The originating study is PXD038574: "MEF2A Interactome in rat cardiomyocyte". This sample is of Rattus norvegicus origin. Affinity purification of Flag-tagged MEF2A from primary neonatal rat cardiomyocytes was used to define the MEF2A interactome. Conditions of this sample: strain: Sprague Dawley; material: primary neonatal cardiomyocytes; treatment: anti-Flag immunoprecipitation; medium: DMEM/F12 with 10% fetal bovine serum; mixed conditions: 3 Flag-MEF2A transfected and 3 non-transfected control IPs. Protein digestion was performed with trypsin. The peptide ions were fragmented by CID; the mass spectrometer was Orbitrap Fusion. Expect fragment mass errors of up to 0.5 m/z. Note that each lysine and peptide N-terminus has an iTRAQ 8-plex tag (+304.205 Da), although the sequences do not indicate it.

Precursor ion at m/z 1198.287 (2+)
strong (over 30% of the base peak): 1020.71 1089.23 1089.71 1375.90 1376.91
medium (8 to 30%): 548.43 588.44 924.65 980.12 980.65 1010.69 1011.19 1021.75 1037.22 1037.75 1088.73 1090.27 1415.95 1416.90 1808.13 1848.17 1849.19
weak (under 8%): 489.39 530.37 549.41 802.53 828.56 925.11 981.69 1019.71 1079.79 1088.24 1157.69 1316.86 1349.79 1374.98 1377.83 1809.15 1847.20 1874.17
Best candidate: ALVKPQAVKPK - near certain
Molecular formula: C83[13C]28H195N27[15N]4O25
Calculated monoisotopic mass: 2394.5761 Da
Matched intensity: 51%
Bond coverage: 7 of 10
Precursor neutral mass: 2394.559 Da
Peak identities: {"489.39": "b2", "530.37": "y2-H2O", "548.43": "y2", "549.41": "y2 isotope", "588.44": "b3", "924.65": "b9 2+", "980.65": "y3", "981.69": "y3 isotope", "1010.69": "y10 2+", "1020.71": "b4", "1021.75": "b4 isotope", "1079.79": "y4", "1316.86": "b7", "1375.90": "y7", "1376.91": "y7 isotope", "1415.95": "b8", "1416.90": "b8 isotope", "1808.13": "y8", "1809.15": "y8 isotope", "1848.17": "b9", "1849.19": "b9 isotope"}